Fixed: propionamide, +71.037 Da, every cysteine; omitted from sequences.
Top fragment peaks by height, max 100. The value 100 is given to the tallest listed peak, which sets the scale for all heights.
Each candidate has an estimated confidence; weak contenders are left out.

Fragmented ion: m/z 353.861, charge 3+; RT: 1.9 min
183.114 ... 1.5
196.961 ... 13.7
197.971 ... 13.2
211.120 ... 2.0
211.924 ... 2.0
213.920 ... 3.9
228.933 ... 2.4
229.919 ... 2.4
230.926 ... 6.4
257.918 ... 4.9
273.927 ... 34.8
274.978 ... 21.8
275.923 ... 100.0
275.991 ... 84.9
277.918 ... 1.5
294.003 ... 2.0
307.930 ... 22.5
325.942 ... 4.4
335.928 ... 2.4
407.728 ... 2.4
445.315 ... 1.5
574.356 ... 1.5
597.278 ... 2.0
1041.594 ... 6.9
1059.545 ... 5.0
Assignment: QVEEEVKAK
ID confidence: high, 90%
Modifications: none; Explained intensity: 1%; Cleavages seen: 2 of 8
Ions assigned: 445.315: y4 | 574.356: y5 +E

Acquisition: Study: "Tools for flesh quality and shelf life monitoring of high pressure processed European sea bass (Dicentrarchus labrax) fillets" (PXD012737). Species sampled: Dicentrarchus labrax. The enzyme used for digestion was trypsin. The instrument in this experiment was TripleTOF 5600.